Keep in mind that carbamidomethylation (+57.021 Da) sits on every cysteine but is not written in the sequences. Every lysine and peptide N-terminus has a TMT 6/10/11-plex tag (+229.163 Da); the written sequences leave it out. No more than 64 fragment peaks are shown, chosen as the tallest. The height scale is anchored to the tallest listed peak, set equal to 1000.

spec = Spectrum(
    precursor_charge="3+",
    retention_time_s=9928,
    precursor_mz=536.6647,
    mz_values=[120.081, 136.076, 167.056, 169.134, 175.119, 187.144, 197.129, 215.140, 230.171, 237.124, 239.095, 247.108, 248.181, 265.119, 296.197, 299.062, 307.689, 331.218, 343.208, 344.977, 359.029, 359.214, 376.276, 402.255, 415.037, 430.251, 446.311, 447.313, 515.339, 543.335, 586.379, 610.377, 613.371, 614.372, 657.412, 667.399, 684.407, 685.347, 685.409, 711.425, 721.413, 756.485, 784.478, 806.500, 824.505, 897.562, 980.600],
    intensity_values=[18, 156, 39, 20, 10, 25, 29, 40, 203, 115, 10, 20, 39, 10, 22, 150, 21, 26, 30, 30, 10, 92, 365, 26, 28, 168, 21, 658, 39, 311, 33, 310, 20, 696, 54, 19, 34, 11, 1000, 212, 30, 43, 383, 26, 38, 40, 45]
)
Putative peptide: EALAAVLTYAK (confidence 0.99)
Modified residues: only the fixed ones
Theoretical neutral mass: 1606.9700 Da
Error: +1.4 ppm
Share of listed intensity explained: 90%
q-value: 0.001
Taxon: Homo sapiens
Neutral mass: 1606.972 Da
Residues the ladder does not order: none
Fragment assignments: 136.076 is immonium Y, 187.144 is int(LT-CO), 197.129 is int(LT-H2O), 215.140 is int(LT), 230.171 is whole tag, 237.124 is int(TY-CO), 247.108 is int(TY-H2O), 265.119 is int(TY), 331.218 is a1, 359.214 is b1, 376.276 is y1, 402.255 is a2, 430.251 is b2, 447.313 is y2, 515.339 is a3, 543.335 is b3, 586.379 is a4, 610.377 is y3, 614.372 is b4, 657.412 is a5, 667.399 is b5-H2O, 685.409 is b5, 711.425 is y4, 756.485 is a6, 784.478 is b6, 806.500 is y5-H2O, 824.505 is y5, 897.562 is b7, 980.600 is b8-H2O

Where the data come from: Organism(s): Homo sapiens. The sample: material: lung tissue; clinical group: never-smoker lung adenocarcinoma without EGFR or ALK alteration; extract: tryptic peptides, high-pH reversed-phase fraction, global proteome; fraction: 24. Proteolytic enzyme: trypsin. Measured on Q Exactive (HCD).